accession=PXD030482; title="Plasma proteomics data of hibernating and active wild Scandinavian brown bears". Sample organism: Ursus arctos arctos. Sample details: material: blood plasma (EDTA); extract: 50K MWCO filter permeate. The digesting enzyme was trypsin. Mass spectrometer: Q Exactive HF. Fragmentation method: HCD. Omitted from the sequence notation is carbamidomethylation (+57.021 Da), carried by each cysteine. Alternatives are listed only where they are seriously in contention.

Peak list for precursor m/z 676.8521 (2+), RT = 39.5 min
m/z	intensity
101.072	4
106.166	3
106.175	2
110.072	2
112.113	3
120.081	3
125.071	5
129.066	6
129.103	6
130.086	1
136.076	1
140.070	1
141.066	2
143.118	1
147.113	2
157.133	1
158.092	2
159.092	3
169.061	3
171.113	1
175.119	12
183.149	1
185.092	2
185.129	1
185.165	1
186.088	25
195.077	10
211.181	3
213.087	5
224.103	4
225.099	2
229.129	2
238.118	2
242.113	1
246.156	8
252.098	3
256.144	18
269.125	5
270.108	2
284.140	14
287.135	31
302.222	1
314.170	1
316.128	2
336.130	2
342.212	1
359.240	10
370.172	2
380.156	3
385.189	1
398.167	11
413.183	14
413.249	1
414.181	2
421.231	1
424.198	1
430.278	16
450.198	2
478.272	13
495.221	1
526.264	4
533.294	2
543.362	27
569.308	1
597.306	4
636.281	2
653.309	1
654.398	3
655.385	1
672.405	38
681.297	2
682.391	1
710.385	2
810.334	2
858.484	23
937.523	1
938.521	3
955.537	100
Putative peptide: [Gln->pyro-Glu]-QTGQPWELALAR
Confidence in the match: 0.99
Modified residues: cyclisation to pyroglutamate on the N-terminus
Chemical formula: C61H93N17O18
Monoisotopic mass: 1351.6884 Da
Share of listed intensity explained: 85%
Neutral mass: 1351.690 Da
Stretches of unproven order: Q1-T2
Labelled peaks:
| m/z | ion |
|---|---|
| 101.072 | immonium Q |
| 157.133 | internal LA-CO |
| 158.092 | y1-NH3 |
| 159.092 | immonium W |
| 175.119 | y1 |
| 185.092 | a2 |
| 185.129 | internal LA |
| 186.088 | internal GQ |
| 195.077 | b2-H2O |
| 213.087 | b2 |
| 229.129 | y2-NH3 |
| 242.113 | a3 |
| 246.156 | y2 |
| 252.098 | b3-H2O |
| 256.144 | internal PW-CO |
| 269.125 | internal TGQ-H2O |
| 270.108 | b3 |
| 284.140 | internal PW |
| 287.135 | internal TGQ |
| 314.170 | internal ELA |
| 316.128 | internal WE |
| 342.212 | y3-NH3 |
| 359.240 | y3 |
| 370.172 | a4 |
| 380.156 | b4-H2O |
| 398.167 | b4 |
| 413.183 | internal PWE |
| 413.249 | y4-NH3 |
| 421.231 | y7-NH3²⁺ |
| 430.278 | y4 |
| 478.272 | y8²⁺ |
| 495.221 | b5 |
| 526.264 | internal PWEL |
| 533.294 | y9-H2O²⁺ |
| 543.362 | y5 |
| 597.306 | internal PWELA |
| 653.309 | a6 |
| 654.398 | y6-H2O |
| 672.405 | y6 |
| 681.297 | b6 |
| 710.385 | internal PWELAL |
| 858.484 | y7 |
| 937.523 | y8-H2O |
| 955.537 | y8 |